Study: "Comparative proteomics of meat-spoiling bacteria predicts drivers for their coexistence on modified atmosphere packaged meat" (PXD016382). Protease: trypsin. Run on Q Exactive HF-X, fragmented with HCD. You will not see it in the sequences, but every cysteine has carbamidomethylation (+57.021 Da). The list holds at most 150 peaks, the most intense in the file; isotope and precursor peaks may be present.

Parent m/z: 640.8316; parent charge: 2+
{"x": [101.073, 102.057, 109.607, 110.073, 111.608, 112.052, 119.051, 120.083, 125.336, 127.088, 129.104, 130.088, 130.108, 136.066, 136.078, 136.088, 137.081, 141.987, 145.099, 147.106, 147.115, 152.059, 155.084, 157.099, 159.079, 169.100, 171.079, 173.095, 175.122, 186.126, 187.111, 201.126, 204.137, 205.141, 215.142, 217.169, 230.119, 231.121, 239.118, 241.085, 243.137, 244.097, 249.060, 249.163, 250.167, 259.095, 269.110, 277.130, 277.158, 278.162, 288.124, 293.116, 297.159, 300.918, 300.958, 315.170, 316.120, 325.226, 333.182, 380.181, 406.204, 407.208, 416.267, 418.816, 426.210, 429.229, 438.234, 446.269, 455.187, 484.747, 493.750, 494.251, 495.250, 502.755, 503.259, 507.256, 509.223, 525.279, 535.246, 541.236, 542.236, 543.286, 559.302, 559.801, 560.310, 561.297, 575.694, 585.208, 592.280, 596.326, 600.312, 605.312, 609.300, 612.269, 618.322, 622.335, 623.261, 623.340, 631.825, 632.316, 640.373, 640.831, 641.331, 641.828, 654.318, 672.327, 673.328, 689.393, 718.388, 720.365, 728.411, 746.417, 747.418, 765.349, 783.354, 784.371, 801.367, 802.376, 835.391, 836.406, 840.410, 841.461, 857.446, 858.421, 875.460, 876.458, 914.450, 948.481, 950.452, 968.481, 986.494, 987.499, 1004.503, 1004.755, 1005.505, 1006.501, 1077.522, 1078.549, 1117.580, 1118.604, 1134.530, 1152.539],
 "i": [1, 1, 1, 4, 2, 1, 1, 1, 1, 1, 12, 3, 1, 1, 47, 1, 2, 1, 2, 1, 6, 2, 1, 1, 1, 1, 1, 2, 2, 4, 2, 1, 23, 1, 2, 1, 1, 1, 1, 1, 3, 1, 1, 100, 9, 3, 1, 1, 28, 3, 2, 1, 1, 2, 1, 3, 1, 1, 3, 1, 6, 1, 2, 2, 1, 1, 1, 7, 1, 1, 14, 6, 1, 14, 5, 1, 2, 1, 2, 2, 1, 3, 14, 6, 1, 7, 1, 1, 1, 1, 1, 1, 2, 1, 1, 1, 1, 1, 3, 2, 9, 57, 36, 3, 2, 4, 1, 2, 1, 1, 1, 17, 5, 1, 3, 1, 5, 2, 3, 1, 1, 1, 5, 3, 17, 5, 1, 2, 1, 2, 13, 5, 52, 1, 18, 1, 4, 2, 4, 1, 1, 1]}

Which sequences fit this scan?
YIEEGKDLEGK
Reliability: secure, 99%

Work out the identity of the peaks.
- y1, 147.115
- y2, 204.137
- y3, 333.182
- y4, 446.269
- y5, 561.297
- y6, 689.393
- y7, 746.417
- y8, 875.460
- y8^2+, 438.234
- y9, 1004.503
- y9^2+, 502.755
- y10, 1117.580
- y10^2+, 559.302
- b2, 277.158
- b3, 406.204
- b4, 535.246
- b6, 720.365
- b7, 835.391
- b8, 948.481
- b9, 1077.522
- y1-18, 129.104
- y1-17, 130.088
- y2-18, 186.126
- y2-17, 187.111
- y3-18, 315.170
- y5-18, 543.286
- y7-18, 728.411
- y8-18, 857.446
- y8-18^2+, 429.229
- y9-18, 986.494
- y9-18^2+, 493.750
- a2, 249.163
- a4, 507.256
- parent-18^2+, 631.825
- parent-17^2+, 632.316
- parent^2+, 640.831
- internal IE-28, 215.142
- internal EE-18, 241.085
- internal IE, 243.137
- internal EE, 259.095
- internal EEG, 316.120
- imm E, 102.057
- imm Y, 136.078
- y1-18 M+1, 130.108
- imm Y M+1, 137.081
- y2 M+1, 205.141
- a2 M+1, 250.167
- b2 M+1, 278.162
- b3 M+1, 407.208
- y9-18^2+ M+1, 494.251
- y9^2+ M+1, 503.259
- y10^2+ M+1, 559.801
- parent^2+ M+1, 641.331
- parent^2+ M+2, 641.828
- y7 M+1, 747.418
- y8 M+1, 876.458
- y9-18 M+1, 987.499
- y9 M+1, 1005.505
- y9 M+2, 1006.501

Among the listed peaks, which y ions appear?
y1, y2, y3, y4, y5, y6, y7, y8, y9 and y10.

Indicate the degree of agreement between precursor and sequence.
The computed m/z is 640.8221; the error is therefore +14.9 ppm.

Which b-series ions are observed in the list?
b2, b3, b4, b6, b7, b8 and b9.

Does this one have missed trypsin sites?
Missed sites: 1, after K6.